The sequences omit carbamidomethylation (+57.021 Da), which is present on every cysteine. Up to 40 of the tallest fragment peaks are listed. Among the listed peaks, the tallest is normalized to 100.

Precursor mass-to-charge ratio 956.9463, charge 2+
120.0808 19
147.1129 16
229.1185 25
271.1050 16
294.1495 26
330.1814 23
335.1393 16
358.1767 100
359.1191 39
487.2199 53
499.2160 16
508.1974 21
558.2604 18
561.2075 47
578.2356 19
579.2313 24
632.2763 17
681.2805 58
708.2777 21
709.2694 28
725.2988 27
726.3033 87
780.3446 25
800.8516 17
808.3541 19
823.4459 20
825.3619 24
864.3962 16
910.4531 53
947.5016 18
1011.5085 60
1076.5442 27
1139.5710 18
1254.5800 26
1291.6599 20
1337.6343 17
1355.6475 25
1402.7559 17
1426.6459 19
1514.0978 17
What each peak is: 147.1129 -> y1 +K; 294.1495 -> y2 +M[Oxidation]; 910.4531 -> y8; 1011.5085 -> y9 +T; 1139.5710 -> y11 +GA; 1254.5800 -> y12 +D; 1355.6475 -> y13 +T; 1426.6459 -> y14 +A; 358.1767 -> b3 +[Gln->pyro-Glu]-QFV; 487.2199 -> b4 +E; 558.2604 -> b5 +A; 947.5016 -> y9-CH4SO; 1337.6343 -> y13-H2O; 330.1814 -> a3; 229.1185 -> internal VE; 120.0808 -> immonium F
Candidate peptides:
1) [Gln->pyro-Glu]-QFVEATDGATSTLDSIM[Oxidation]K: 0.99
PTMs: cyclisation to pyroglutamate on the N-terminus and oxidation on M17 | Molecular formula: C81H129N19O32S | Precursor mass error: +0.5 ppm | Share of listed intensity explained: 45% | Bonds covered: 9 of 17 | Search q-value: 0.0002 | Precursor neutral mass: 1911.878 Da | Residues the ladder does not order: Q1-V3, G8-A9, S11-I16

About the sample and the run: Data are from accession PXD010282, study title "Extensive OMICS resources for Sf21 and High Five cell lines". The study covers Spodoptera frugiperda and Trichoplusia ni. Sample details: strain: High Five; material: cells; extract: tryptic peptides, high pH reversed-phase prefractionated; method: MaxQuant Andromeda peak list, HCD FTMS. The protease here was trypsin. The peak lists were processed by MaxQuant, which moves fragments of known charge to their 1+ m/z.